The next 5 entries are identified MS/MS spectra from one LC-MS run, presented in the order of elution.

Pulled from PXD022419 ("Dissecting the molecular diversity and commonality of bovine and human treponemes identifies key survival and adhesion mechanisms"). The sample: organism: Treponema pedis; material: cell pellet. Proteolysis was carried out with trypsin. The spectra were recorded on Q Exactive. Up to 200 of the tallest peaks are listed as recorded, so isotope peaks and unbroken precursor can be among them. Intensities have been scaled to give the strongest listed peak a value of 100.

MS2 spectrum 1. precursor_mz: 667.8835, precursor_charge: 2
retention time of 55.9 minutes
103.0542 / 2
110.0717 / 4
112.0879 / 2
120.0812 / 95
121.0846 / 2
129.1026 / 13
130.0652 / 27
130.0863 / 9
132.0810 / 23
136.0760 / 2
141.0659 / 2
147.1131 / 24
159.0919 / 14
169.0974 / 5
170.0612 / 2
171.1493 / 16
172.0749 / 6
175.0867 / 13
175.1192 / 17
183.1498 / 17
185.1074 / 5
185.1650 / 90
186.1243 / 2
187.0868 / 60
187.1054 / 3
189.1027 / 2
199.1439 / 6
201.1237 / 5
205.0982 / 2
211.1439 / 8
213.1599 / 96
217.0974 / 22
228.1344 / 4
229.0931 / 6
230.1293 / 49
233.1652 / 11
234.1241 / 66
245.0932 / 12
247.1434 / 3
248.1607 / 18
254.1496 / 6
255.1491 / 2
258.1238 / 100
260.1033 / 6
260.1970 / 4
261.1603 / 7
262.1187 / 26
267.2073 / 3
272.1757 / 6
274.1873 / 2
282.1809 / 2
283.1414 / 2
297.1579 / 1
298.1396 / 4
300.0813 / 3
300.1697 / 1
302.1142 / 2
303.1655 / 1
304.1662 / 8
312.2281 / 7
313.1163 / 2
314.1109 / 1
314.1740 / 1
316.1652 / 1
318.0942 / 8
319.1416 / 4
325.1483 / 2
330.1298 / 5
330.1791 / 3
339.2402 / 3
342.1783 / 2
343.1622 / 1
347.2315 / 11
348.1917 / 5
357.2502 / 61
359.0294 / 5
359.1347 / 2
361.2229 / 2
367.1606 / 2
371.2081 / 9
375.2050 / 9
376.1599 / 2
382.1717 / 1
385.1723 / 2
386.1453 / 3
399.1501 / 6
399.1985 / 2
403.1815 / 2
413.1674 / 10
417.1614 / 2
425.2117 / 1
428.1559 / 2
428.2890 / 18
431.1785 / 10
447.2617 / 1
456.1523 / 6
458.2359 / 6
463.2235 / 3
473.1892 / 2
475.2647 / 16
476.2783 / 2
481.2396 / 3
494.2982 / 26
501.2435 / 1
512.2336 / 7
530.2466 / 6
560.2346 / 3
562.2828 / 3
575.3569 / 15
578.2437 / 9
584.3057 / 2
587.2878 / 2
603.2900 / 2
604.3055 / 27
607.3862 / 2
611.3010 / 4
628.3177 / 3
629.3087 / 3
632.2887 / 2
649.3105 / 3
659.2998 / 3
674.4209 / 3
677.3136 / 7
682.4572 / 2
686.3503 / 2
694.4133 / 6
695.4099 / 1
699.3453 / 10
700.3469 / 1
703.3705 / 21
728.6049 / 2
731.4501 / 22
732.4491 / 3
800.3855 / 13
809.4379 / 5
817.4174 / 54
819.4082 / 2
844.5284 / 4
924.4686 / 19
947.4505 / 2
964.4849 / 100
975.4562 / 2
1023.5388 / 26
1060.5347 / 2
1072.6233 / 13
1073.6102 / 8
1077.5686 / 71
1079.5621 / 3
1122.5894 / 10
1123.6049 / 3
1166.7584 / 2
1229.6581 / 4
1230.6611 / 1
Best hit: VLVVDDSIFVTK
ID confidence: 99%
Alternative assignments: -
Modifications: none; Precursor error: +2.3 ppm; Cleavages seen: 10 of 11; From protein: Chemotaxis protein CheY (cheY, S6A8C5)
Explained peaks:
  147.1131 y1
  248.1607 y2
  347.2315 y3
  494.2982 y4
  607.3862 y5
  694.4133 y6
  809.4379 y7
  924.4686 y8
  1023.5388 y9
  213.1599 b2
  312.2281 b3
  129.1026 y1-H2O
  130.0863 y1-NH3
  185.1650 a2
  300.0813 internal-DDS-H2O
  314.1740 internal-VVD
  318.0942 internal-DDS
  330.1298 internal-VDD
  330.1791 internal-SIF-H2O
  348.1917 internal-SIF
  417.1614 internal-VDDS
  431.1785 internal-DDSI
  447.2617 internal-SIFV
  120.0812 F immonium
  121.0846 F immonium isotope
Probable second peptide in the scan: NFGGNLGVFAPIK [z=2] - y2 260.1970, b2 262.1187, b3 319.1416, y3 357.2502, b4 376.1599, y4 428.2890, y5 575.3569, b6 603.2900, y6 674.4209, y7 731.4501, y8 844.5284, y11 1072.6233

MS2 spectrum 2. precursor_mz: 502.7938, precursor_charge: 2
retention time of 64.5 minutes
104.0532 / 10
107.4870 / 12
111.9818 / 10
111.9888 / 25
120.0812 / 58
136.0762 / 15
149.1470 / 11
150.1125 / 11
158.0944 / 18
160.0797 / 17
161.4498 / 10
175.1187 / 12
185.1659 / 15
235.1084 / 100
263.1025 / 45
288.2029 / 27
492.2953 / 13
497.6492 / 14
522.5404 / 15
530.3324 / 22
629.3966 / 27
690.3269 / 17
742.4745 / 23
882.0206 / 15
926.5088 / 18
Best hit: DFLVLELR
ID confidence: 98%
Alternative assignments: -
Modifications: none; Precursor error: +2.8 ppm; Cleavages seen: 5 of 7
Explained peaks:
  175.1187 y1
  288.2029 y2
  530.3324 y4
  629.3966 y5
  742.4745 y6
  263.1025 b2
  158.0944 y1-NH3
  235.1084 a2
  120.0812 F immonium

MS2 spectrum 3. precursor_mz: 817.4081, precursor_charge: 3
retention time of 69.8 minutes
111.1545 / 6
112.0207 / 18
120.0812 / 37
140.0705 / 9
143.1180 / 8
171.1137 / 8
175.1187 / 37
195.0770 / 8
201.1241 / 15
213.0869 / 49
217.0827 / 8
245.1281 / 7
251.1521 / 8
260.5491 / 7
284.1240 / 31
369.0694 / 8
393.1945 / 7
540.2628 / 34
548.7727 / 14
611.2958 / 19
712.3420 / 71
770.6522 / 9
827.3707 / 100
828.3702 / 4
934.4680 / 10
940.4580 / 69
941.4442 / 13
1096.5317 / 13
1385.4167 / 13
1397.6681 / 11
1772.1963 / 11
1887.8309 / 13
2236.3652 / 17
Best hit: ETAPFVHLGATSADILDTAFSMR
ID confidence: 90%
Alternative assignments: -
Modifications: none; Precursor error: +3.1 ppm; Cleavages seen: 8 of 22; From protein: Adenylosuccinate lyase (TPE_1779, S6A0M5)
Explained peaks:
  175.1187 y1
  393.1945 y3
  540.2628 y4
  611.2958 y5
  712.3420 y6
  827.3707 y7
  940.4580 y8
  1397.6681 b14
  213.0869 b2-H2O
  284.1240 b3-H2O
  934.4680 b9-H2O
  143.1180 internal-LG-CO
  171.1137 internal-LG
  217.0827 internal-DT
  245.1281 internal-PF
  251.1521 internal-HL
  120.0812 F immonium
  828.3702 y7 isotope

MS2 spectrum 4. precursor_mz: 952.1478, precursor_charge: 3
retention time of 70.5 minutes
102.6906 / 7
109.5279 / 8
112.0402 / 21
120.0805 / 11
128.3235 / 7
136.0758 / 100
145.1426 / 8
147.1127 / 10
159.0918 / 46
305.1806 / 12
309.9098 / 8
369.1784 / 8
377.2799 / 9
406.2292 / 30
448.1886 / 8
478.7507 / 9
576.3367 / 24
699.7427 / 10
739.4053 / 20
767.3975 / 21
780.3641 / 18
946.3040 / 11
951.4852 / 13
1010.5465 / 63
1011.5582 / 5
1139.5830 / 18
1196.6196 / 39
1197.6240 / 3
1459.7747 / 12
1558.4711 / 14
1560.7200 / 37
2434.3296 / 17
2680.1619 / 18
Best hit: GPDVIREPSSTYAADVWGTLYGLTTGK
ID confidence: 90%
Alternative assignments: -
Modifications: none; Precursor error: +1.1 ppm; Cleavages seen: 11 of 26; From protein: Peptidase M16 domain-containing protein (TPE_0593, S6A825)
Explained peaks:
  147.1127 y1
  305.1806 y3
  406.2292 y4
  576.3367 y6
  739.4053 y7
  1010.5465 y10
  1196.6196 y11
  369.1784 b4
  767.3975 b7
  1139.5830 b11
  780.3641 b15++
  136.0758 Y immonium
  159.0918 W immonium
  1011.5582 y10 isotope
  1197.6240 y11 isotope

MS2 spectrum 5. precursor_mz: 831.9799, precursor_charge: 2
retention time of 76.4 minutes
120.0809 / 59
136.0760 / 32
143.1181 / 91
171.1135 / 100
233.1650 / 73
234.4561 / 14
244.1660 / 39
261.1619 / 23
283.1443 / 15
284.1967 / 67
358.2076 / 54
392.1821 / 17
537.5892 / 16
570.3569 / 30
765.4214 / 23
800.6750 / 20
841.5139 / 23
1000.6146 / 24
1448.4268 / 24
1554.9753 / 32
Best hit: GILFYDITGILVNPK
ID confidence: 90%
Alternative assignments: -
Modifications: none; Precursor error: +3.6 ppm; Cleavages seen: 6 of 14; From protein: Adenine phosphoribosyltransferase (apt, S6A8R2)
Explained peaks:
  244.1660 y2
  358.2076 y3
  570.3569 y5
  841.5139 y8
  171.1135 b2
  284.1967 b3
  143.1181 a2
  233.1650 internal-LF-CO
  261.1619 internal-LF
  392.1821 internal-YDI
  120.0809 F immonium
  136.0760 Y immonium